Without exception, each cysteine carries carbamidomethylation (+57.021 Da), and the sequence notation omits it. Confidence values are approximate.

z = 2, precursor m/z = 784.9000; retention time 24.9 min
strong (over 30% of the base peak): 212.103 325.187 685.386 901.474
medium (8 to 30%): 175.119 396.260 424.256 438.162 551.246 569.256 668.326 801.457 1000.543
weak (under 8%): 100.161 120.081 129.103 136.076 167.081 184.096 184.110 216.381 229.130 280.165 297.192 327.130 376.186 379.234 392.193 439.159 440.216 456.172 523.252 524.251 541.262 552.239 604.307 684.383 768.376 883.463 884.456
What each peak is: 901.474 is y7, 212.103 is internal PN, 325.187 is internal PNL, 569.256 is b5, 438.162 is b4-H2O, 175.119 is y1, 1000.543 is y8, 668.326 is b6, 424.256 is internal PNLV, 551.246 is b5-H2O, 456.172 is b4, 604.307 is y4, 541.262 is a5, 884.456 is y7-NH3, 184.110 is internal PN-CO, 440.216 is internal DPNL, 327.130 is internal DPN, 883.463 is y7-H2O
Potential peptides:
1. EDPNLVPSISNK[Succinyl]R, probability 90%
PTMs: succinylation on K12; Theoretical neutral mass: 1567.7842 Da; Mass error: +0.8 ppm; Share of listed intensity explained: 66%; Cleavages seen: 5 of 12; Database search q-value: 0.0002; Residues the ladder does not order: E1-N4, P7-I9, S10-K12

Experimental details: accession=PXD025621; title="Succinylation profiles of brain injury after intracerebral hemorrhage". Species: Mus musculus. The study asks how lysine succinylation of brain proteins changes after intracerebral hemorrhage in mice. Hemorrhage was induced by collagenase injection into the left striatum, with saline-injected sham controls. Brain tissue was taken 3 days later for label-free quantitative succinylproteomics, with three biological replicates per group. enzyme=trypsin. Peptides were fragmented with HCD and the spectra were recorded on Q Exactive HF.